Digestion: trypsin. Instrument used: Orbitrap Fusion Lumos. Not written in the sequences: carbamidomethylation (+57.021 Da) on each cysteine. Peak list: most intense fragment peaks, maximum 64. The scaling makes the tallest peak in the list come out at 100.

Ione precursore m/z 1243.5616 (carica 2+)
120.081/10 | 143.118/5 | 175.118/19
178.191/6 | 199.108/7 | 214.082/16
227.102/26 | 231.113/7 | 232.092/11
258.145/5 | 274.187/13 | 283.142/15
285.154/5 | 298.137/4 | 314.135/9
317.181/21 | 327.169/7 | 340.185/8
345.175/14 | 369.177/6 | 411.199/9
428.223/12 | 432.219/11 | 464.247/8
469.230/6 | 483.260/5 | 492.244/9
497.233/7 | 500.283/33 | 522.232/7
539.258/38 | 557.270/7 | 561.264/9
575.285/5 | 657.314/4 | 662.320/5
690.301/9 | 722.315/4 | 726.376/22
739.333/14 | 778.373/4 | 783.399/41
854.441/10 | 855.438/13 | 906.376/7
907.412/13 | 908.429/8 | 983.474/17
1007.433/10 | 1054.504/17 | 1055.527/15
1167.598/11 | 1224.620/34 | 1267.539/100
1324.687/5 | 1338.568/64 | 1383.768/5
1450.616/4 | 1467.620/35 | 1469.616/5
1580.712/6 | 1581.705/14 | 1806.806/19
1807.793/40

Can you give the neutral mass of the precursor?
2485.109 Da, the result of (m/z minus 1.00728) times 2.

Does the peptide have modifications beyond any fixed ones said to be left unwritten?
The answer is no.

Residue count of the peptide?
Peptide length = 22 residues.

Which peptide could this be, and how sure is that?
1. SSGLFTSPEIEAPYTSEEEQER, probability 99%

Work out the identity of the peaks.
120.081 is immonium F | 175.118 is y_1 | 214.082 is b_3-H2O | 232.092 is b_3 | 258.145 is SGL internal | 298.137 is EAP internal | 314.135 is SPE internal | 317.181 is a_4 | 327.169 is b_4-H2O | 340.185 is PEI internal | 345.175 is b_4 | 432.219 is y_3 | 464.247 is a_5 | 469.230 is PEIE internal | 492.244 is b_5 | 561.264 is y_4 | 575.285 is b_6-H2O | 662.320 is b_7-H2O | 690.301 is y_5 | 906.376 is y_7 | 1007.433 is y_8 | 1267.539 is y_10 | 1338.568 is y_11 | 1467.620 is y_12 | 1580.712 is y_13 | 1806.806 is y_15

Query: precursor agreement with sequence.
The error is -1.9 ppm relative to the theoretical m/z of 1243.5639.

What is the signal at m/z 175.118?
Peak m/z 175.118 -> y_1: the last residue (R), charge 1+.

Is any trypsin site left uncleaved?
Zero missed sites.